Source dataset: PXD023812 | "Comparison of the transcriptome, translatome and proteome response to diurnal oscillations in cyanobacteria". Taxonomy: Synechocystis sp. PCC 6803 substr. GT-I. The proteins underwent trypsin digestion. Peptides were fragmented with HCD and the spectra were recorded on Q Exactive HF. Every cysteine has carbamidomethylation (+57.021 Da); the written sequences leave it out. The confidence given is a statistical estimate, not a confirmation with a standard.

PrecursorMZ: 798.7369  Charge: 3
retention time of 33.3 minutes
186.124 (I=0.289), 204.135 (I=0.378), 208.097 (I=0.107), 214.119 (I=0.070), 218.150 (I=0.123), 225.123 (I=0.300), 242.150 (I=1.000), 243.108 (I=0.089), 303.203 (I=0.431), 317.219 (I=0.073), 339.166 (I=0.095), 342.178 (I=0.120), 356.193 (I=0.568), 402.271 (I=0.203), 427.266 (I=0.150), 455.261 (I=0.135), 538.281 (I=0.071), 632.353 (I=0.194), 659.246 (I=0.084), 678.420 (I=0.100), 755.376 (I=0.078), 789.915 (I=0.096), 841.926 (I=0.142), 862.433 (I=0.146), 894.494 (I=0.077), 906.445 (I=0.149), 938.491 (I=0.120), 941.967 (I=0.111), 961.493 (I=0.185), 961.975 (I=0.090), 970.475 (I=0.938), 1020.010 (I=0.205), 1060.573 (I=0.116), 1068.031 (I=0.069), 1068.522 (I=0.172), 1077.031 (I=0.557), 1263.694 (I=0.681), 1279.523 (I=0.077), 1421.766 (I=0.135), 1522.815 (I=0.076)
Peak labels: [(204.135, "y2"), (303.203, "y3"), (402.271, "y4"), (678.420, "y6"), (894.494, "y8"), (1263.694, "y12"), (632.353, "y12++"), (1421.766, "y14"), (1522.815, "y15"), (841.926, "y16++"), (906.445, "y17++"), (941.967, "y18++"), (970.475, "y19++"), (1020.010, "y20++"), (1077.031, "y21++"), (242.150, "b2"), (356.193, "b3"), (455.261, "b4"), (186.124, "y2-H2O"), (1068.031, "y21-H2O++"), (1068.522, "y21-NH3++"), (225.123, "b2-NH3"), (339.166, "b3-NH3"), (427.266, "a4"), (214.119, "int NV"), (243.108, "int QN"), (342.178, "int QNV")]
Candidate sequences:
* LQNVGAECTGTPSGKTDYIVVGK	very high
PTMs: only the fixed ones | Precursor error: -0.3 ppm | Explained intensity: 84% | Bonds covered: 14 of 22 | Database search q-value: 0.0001 | Protein match: DNA ligase (lig, P73196) | Position in protein: 512-534 | Observed mass: 2393.189 Da | Order not fixed by the main ion series: L1-Q2, G10-T11, P12-K15, T16-D17, Y18-I19, G22-K23